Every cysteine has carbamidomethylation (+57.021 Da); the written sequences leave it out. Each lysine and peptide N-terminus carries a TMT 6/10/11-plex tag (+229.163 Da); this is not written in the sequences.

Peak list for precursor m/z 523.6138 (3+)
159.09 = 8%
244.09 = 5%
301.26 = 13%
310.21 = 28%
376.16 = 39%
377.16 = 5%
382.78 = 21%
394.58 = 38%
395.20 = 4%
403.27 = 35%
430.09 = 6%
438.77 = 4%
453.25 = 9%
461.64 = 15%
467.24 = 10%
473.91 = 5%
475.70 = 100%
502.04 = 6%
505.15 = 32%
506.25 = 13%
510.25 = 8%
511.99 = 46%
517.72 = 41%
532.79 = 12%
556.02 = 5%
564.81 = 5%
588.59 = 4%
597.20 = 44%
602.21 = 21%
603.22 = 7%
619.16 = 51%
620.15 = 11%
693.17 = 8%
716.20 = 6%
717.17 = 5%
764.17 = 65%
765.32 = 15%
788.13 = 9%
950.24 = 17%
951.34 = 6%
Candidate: WYNAWNEK
Probability correct: 99%
Next best: none close
Mods: only the fixed ones
Calculated monoisotopic mass: 1567.8189 Da
Matched intensity: 74%
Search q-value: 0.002
From protein: C-X-C motif chemokine 14 (Cxcl14, Q9WUQ5)
Position in protein: 86-93
Taxon: Mus musculus
Observed mass: 1567.820 Da
Residues whose order the peaks leave open: W1-N3
Peak assignments:
310.21 y3++
376.16 y1
377.16 y1 iso1
382.78 b4++
403.27 y4++
438.77 y5++
475.70 b5++
505.15 y2
506.25 y2 iso1
517.72 prec-H2O+++
532.79 b6++
597.20 b7++
602.21 y3-NH3
603.22 y3-NH3 iso1
619.16 y3
620.15 y3 iso1
693.17 b3
764.17 b4
765.32 b4 iso1
950.24 b5
951.34 b5 iso1

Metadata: Source organism: Mus musculus. Digested with trypsin. The fragmentation method was CID. Low-resolution MS/MS; allow 0.5 m/z on fragment masses.